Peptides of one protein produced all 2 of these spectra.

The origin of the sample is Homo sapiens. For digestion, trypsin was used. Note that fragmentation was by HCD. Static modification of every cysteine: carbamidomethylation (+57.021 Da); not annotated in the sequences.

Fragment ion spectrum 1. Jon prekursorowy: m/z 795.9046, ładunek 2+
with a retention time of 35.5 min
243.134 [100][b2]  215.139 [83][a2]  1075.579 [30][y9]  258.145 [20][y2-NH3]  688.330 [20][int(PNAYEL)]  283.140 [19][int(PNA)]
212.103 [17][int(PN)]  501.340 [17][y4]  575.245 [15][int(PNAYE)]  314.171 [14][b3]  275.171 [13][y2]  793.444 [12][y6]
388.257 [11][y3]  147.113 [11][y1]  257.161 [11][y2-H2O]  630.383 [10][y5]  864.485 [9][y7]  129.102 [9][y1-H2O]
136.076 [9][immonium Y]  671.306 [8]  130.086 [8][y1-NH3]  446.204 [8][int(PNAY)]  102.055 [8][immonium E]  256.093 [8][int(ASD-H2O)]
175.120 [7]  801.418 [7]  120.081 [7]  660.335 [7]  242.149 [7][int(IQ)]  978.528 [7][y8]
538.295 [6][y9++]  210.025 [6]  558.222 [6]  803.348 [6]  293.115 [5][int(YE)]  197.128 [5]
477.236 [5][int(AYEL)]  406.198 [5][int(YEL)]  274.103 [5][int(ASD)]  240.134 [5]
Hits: {"LEASDPNAYELIQK": "99%"}

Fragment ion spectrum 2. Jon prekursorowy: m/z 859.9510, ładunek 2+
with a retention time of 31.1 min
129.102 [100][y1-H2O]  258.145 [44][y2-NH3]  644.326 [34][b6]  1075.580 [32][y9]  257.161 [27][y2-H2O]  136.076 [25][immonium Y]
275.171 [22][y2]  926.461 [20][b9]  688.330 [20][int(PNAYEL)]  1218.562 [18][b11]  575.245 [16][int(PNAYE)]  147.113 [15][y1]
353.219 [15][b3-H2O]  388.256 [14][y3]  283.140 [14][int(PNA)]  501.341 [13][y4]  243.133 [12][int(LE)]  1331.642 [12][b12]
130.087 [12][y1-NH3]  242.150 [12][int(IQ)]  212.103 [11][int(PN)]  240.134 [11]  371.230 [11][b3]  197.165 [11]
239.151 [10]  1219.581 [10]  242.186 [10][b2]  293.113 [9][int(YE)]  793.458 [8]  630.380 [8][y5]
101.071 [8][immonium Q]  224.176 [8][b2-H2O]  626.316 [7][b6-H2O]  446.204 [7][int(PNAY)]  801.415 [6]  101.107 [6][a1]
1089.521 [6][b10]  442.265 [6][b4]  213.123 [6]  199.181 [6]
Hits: {"KLEASDPNAYELIQK": "99%"}

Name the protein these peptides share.
Cilia- and flagella-associated protein 58 (CFAP58, Q5T655).

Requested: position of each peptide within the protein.
KLEASDPNAYELIQK (715-729), LEASDPNAYELIQK (716-729).

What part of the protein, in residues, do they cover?
15 of 872 residues covered (2%).